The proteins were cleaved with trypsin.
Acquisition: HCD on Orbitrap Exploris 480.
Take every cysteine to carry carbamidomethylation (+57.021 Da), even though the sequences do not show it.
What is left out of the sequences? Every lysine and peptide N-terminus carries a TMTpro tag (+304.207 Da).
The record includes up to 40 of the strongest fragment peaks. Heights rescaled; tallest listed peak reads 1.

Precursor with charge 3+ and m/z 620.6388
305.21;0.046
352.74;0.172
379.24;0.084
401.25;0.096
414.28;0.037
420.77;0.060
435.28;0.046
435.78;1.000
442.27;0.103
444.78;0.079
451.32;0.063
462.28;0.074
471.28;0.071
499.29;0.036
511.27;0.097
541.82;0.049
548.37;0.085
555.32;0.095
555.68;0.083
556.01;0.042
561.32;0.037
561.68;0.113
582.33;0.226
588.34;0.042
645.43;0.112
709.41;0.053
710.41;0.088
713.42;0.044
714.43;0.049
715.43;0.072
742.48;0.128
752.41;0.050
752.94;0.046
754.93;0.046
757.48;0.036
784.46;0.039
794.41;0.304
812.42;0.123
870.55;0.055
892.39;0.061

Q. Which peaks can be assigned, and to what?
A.
451.32	y1 +K
352.74	y3^2 +PR
442.27	b1 +H
499.29	b2 +G
892.39	b5 +T(+79.97)PD
870.55	y5-98
435.78	y5-98^2
541.82	y7-98^2
582.33	b3-98
794.41	b5-98
414.28	a1
305.21	cleaved tag

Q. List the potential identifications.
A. HGT(+79.97)PDPS(+79.97)PRK 0.99